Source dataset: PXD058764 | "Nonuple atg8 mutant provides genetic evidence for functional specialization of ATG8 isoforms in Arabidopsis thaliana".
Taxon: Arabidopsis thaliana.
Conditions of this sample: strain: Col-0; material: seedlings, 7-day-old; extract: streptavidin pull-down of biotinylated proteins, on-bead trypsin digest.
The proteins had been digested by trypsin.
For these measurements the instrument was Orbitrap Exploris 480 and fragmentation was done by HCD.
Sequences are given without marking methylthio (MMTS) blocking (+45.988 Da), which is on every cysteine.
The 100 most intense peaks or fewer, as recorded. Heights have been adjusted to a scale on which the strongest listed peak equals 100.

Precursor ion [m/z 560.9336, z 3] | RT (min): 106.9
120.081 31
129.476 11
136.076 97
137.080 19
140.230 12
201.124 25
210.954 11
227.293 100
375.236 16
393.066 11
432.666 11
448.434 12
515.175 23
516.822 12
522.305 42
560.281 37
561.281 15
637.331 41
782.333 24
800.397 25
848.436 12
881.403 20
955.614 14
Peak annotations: 375.236 [y(3)], 522.305 [y(4)], 637.331 [y(5)], 800.397 [y(6)], 515.175 [b(4)], 782.333 [b(7)], 881.403 [b(8)], 201.124 [a(2)], 120.081 [imm. F], 136.076 [imm. Y], 137.080 [imm. Y iso1]
Best hit: DLCHPIGVYDFISR
Confidence: strong
Next best: nothing close
Monoisotopic mass: 1679.7800 Da
Precursor mass error: -0.6 ppm
Intensity explained: 59%
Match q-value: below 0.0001